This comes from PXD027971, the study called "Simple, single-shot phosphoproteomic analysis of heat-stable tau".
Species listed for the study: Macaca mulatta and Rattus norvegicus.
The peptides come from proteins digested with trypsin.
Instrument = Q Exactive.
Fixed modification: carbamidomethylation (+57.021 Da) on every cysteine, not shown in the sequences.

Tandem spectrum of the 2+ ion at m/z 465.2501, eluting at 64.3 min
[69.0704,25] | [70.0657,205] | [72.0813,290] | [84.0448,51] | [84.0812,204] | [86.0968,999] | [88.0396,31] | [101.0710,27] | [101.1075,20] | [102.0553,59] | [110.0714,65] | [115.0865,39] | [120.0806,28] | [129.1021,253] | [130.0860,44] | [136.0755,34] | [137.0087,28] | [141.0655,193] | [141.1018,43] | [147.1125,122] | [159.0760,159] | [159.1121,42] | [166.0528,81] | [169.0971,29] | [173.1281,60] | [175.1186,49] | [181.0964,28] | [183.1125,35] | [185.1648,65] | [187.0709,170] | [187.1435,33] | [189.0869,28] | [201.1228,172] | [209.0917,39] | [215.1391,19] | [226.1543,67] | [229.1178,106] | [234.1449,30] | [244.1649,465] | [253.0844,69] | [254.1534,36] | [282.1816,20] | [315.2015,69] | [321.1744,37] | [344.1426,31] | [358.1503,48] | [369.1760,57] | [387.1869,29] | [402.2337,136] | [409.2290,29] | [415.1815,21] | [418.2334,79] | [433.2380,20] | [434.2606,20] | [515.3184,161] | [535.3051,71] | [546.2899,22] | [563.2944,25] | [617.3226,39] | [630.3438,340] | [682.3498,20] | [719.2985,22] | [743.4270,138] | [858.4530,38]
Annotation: 147.1125: y1 +K; 244.1649: y2 +P; 315.2015: y3 +A; 402.2337: y4 +S; 515.3184: y5 +I; 630.3438: y6 +D; 743.4270: y7 +I; 858.4530: y8 +D; 187.0709: b2 +AD; 415.1815: b4 +ID; 129.1021: y1-H2O; 130.0860: y1-NH3; 226.1543: y2-H2O; 159.0760: a2; 387.1869: a4; 141.1018: AP-CO internal; 169.0971: AP internal; 173.1281: IS-CO internal; 183.1125: IS-H2O internal; 201.1228: IS internal; 229.1178: DI internal; 344.1426: DID internal; 70.0657: Imm-P; 84.0812: Imm-K-NH3; 86.0968: Imm-L/I; 88.0396: Imm-D; 101.1075: Imm-K
Peptide matches:
  ADIDISAPK (99%)
Mods: none | Error: -1.0 ppm | Share of listed intensity explained: 69% | Bonds covered: 8 of 8 | Measured neutral mass: 928.486 Da